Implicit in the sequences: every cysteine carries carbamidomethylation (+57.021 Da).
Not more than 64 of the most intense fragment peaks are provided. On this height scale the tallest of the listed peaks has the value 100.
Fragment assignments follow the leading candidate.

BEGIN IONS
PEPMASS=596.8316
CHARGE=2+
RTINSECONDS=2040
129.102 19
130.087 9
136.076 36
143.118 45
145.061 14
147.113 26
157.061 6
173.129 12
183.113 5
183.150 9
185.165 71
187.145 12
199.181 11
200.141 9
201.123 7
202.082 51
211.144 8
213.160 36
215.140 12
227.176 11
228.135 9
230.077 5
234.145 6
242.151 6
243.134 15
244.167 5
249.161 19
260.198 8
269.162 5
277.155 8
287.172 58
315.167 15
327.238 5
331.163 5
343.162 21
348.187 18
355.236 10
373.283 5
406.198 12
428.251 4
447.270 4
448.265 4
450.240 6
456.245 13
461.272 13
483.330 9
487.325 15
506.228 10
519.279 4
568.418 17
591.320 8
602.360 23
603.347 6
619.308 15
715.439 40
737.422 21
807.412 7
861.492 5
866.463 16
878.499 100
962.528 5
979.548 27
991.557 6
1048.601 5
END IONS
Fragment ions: {"y1 +K": 147.113, "y2 +I": 260.198, "y3 +L": 373.283, "y4 +N": 487.325, "y5 +D": 602.360, "y6 +L": 715.439, "y7 +Y": 878.499, "y9 +GI": 1048.601, "b2 +SG": 145.061, "b3 +G": 202.082, "b4 +I": 315.167, "b6 +YL": 591.320, "y1-H2O": 129.102, "y1-NH3": 130.087, "a4": 287.172, "int GGI": 228.135, "int LDN": 343.162, "int LDNL": 456.245, "int YLDN": 506.228, "Imm-Y": 136.076}
Peptide: SGGIYLDNLIK [high]
Mods: none
Elemental formula: C54H89N13O17
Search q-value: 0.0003
Precursor neutral mass: 1191.649 Da

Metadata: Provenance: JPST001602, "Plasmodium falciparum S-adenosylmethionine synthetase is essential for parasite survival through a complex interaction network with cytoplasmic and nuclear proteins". Conditions of this sample: organism: Plasmodium falciparum; strain: NF54; extract: streptavidin pull-down of biotinylated proteins; method: nanoLC-MS/MS Orbitrap Exploris 480 DDA positive mode. Proteins were digested with trypsin. Fragment ions were generated by HCD.